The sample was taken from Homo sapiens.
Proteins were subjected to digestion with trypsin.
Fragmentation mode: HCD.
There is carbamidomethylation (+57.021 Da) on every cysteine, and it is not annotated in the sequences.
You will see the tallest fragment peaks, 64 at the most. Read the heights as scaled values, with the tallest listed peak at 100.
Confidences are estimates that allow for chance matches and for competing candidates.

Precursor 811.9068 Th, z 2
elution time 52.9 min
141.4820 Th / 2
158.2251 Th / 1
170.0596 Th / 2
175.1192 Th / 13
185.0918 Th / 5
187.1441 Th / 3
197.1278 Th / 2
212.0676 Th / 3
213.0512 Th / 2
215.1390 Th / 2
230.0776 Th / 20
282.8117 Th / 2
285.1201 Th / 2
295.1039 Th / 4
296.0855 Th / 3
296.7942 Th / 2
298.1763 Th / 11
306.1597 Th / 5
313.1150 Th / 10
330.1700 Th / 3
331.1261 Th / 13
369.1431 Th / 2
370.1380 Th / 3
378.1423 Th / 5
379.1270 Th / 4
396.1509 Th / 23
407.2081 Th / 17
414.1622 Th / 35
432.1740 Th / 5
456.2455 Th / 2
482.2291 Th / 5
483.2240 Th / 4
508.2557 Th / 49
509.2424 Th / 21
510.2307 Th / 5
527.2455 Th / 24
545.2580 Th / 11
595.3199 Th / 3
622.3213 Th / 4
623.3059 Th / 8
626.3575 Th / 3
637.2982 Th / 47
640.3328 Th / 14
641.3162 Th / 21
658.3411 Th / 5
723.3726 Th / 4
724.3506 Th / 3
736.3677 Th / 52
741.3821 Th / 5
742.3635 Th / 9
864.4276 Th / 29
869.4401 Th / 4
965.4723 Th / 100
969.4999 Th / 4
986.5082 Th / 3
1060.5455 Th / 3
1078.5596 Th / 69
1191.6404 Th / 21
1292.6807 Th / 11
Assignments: {"175.1192": "y1+ +R", "306.1597": "y2+ +M", "407.2081": "y3+ +T", "508.2557": "y4+ +T", "637.2982": "y5+ +Q(+0.98)", "736.3677": "y6+ +V", "864.4276": "y7+ +Q", "965.4723": "y8+ +T", "1078.5596": "y9+ +L", "1191.6404": "y10+ +L", "1292.6807": "y11+ +T", "230.0776": "b2+ +DN", "331.1261": "b3+ +T", "432.1740": "b4+ +T", "545.2580": "b5+ +L", "658.3411": "b6+ +L", "986.5082": "b9+ +TQV", "1060.5455": "y9-H2O+", "212.0676": "b2-H2O+", "213.0512": "b2-NH3+", "313.1150": "b3-H2O+", "414.1622": "b4-H2O+", "527.2455": "b5-H2O+", "640.3328": "b6-H2O+", "641.3162": "b6-NH3+", "741.3821": "b7-H2O+", "742.3635": "b7-NH3+", "869.4401": "b8-H2O+", "187.1441": "int(TL-CO)", "197.1278": "int(TL-H2O)", "215.1390": "int(TL)"}
Call: DNTTLLTQVQ(+0.98)TTMR - 0.99
Modified residues: deamidation on Q10 | Formula: C66H115N19O26S | Mass error: +0.6 ppm | Cleavages seen: 12 of 13 | Source protein: Dynactin subunit 2 (DCTN2, Q13561) | Precursor neutral mass: 1621.799 Da